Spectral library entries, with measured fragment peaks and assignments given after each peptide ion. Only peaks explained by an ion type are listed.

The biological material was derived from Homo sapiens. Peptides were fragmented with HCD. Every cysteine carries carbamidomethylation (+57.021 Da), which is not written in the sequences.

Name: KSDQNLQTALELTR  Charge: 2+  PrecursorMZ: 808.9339
101.071 19 Imm-Q
101.107 19 a1
175.119 65 y1
199.107 16 b2-NH3
216.134 19 b2
276.166 29 y2
331.160 43 b3
389.250 43 y3
556.231 30 b5-NH3
631.372 25 y5
658.352 19 a6
686.349 24 b6
702.414 44 y6
799.920 35 prec-H2O++
800.421 70 prec-NH3++
803.461 82 y7
914.492 19 y8-NH3
931.517 100 y8
1044.604 47 y9
1158.645 43 y10
1269.676 23 y11-NH3
1286.713 40 y11
1401.733 33 y12
1488.763 55 y13
Chance of being right: 0.99

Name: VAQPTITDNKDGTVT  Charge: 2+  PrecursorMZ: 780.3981
101.071 100 Imm-Q
120.065 7 y1
143.118 21 a2
171.113 55 b2
181.097 9 int(PT-H2O)
199.107 16 int(PT)
200.102 16 int(AQ)
201.123 6 y2-H2O
219.134 10 y2
271.176 9 a3
294.181 11 int(PTI-H2O)
299.171 49 b3
312.190 3 int(PTI)
413.237 3 int(PTIT)
528.263 6 int(PTITD)
620.320 8 y6
622.309 9 y12-H2O++
631.319 42 y12++
686.342 28 y13-H2O++
734.368 15 y7
831.384 9 y8-H2O
832.371 3 y8-NH3
950.443 38 y9
1045.520 3 y10-H2O
1063.519 13 y10
1164.577 11 y11
1243.608 10 y12-H2O
1261.625 78 y12
Chance of being right: 0.99